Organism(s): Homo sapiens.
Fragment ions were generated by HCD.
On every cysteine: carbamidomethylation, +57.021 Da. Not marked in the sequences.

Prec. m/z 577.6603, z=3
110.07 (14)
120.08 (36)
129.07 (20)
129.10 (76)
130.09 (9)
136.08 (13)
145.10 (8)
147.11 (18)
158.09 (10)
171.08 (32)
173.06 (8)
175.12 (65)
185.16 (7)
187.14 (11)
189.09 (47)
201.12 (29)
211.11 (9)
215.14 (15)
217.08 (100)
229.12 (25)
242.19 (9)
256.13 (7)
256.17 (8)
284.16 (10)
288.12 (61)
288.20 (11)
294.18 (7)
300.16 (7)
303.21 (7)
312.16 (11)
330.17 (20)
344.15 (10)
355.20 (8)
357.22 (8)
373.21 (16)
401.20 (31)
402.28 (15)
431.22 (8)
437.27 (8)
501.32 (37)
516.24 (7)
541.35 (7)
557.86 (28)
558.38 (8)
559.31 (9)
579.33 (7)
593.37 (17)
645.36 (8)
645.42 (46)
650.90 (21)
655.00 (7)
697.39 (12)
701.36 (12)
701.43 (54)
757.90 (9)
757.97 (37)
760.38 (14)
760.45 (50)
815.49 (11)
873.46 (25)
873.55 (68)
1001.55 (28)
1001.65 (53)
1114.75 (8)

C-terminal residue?
Arginine, R.

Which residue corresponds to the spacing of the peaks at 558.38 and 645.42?
A residue mass of 87.03, that of serine (S), matches the observed gap of 87.04.

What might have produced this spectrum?
1. TDITDAIKLDSGVVKR (prob. 0.99)

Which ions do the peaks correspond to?
- 175.12: y1
- 303.21: y2
- 402.28: y3
- 558.38: y5
- 645.42: y6
- 437.27: y8++
- 501.32: y9++
- 557.86: y10++
- 593.37: y11++
- 650.90: y12++
- 217.08: b2
- 330.17: b3
- 431.22: b4
- 158.09: y1-NH3
- 541.35: y5-NH3
- 312.16: b3-H2O
- 189.09: a2
- 256.17: internal GVV
- 288.12: internal TDA
- 300.16: internal DAI
- 357.22: internal KLD
- 401.20: internal ITDA

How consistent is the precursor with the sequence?
The m/z calculates to 577.6597, so the error is +1.0 ppm.

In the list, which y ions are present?
y1, y2, y3, y5, y6, y8, y9, y10, y11 and y12.

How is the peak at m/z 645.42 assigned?
mz=645.42; ion=y6; description=the last 6 residues (SGVVKR), charge 1+